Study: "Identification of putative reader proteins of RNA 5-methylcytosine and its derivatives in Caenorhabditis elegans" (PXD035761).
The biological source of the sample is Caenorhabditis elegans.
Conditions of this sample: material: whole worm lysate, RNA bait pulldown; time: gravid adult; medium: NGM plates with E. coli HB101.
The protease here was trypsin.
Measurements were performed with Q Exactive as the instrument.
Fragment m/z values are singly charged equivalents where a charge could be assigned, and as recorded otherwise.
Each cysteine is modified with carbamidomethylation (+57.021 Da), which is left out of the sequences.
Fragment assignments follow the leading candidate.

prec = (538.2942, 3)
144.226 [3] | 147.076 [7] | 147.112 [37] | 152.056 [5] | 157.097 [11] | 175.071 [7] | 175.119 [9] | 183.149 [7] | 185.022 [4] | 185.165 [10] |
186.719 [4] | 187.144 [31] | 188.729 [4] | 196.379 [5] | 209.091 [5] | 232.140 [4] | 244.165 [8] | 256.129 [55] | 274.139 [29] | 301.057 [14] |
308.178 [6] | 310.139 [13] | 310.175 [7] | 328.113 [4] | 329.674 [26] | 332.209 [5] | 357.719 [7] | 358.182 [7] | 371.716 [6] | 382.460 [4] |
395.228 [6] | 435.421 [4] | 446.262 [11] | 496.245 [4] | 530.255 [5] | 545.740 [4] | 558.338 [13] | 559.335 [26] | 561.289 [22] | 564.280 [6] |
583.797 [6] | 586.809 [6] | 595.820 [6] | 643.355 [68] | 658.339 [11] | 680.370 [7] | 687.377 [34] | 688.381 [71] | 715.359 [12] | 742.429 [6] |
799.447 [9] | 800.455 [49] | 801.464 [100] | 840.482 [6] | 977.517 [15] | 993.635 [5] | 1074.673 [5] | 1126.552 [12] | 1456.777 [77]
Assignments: y1 +K = 147.11; y4 +DLA = 446.26; y5 +N(deam) = 561.29; y6 +P = 658.34; y6^2 = 329.67; y7 +G = 715.36; y7^2 = 358.18; y12^2 = 680.37; y13 +P = 1456.78; b2 +GV = 157.10; b7 = 799.45; internal PN(deam)D = 328.11; internal PIRFE = 643.36
Possible peptides:
1. GVPIRFEVGPN(deam)DLAK, probability 98%
Modified residues: deamidation on N11; Molecular formula: C73H117N19O22; Monoisotopic mass: 1611.8621 Da; Intensity explained: 32%; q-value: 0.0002; Organism: Caenorhabditis elegans; Order not fixed by the main ion series: G1-V2, I4-E7, D12-A14